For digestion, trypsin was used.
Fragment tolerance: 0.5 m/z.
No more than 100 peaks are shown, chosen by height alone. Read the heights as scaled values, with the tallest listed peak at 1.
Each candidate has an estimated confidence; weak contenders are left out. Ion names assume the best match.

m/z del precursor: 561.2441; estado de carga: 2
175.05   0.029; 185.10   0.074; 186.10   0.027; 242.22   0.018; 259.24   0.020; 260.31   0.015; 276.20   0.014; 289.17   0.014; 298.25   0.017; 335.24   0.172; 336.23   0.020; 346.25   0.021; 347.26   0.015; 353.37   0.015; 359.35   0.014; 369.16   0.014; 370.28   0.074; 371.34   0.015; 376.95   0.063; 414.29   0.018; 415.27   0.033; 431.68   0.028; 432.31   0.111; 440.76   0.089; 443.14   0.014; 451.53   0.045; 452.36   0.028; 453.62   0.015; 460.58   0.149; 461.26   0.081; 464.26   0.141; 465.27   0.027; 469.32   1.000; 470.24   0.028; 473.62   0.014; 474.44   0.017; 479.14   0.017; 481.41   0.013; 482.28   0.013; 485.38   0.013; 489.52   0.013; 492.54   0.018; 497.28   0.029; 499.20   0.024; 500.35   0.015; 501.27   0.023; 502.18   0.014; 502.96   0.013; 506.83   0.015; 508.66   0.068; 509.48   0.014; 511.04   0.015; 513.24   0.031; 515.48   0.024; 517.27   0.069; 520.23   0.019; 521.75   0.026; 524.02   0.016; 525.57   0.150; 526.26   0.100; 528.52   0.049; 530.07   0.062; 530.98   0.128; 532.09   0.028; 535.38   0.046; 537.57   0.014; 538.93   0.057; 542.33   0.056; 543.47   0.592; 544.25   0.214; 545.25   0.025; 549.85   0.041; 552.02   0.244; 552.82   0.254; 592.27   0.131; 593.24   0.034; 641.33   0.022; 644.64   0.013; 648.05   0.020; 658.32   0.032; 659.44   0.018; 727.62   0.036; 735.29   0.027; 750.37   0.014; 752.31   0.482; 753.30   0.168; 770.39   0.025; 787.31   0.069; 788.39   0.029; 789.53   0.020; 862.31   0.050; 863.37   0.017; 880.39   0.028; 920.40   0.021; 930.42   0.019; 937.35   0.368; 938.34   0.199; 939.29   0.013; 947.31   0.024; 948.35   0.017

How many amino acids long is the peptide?
A total of 9 residues.

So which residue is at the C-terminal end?
Arginine, written R.

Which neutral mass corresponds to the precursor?
Mass (neutral) 1120.474 Da, computed as (m/z − 1.00728) × 2.

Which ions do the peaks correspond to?
175.05 is y1; 185.10 is b2; 335.24 is y2; 370.28 is b4; 371.34 is b4 M+1; 440.76 is y6^2; 464.26 is y3; 465.27 is y3 M+1; 469.32 is y7^2; 513.24 is b5-17; 552.02 is prec-18^2; 592.27 is y4; 593.24 is y4 M+1; 641.33 is b6-17; 658.32 is b6; 659.44 is b6 M+1; 735.29 is y5-17; 752.31 is y5; 753.30 is y5 M+1; 770.39 is b7-17; 787.31 is b7; 788.39 is b7 M+1; 862.31 is y6-18; 880.39 is y6; 920.40 is y7-17; 937.35 is y7; 938.34 is y7 M+1; 947.31 is b8; 948.35 is b8 M+1

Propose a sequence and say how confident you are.
ALGQC(+57.02)QEC(+57.02)R
Probability: 99%

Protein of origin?
Dynamin-like GTPase OPA1, mitochondrial (CGI_10012557, K1QAA1), residues 882 to 890 (not unique: other genes encoding it, 5).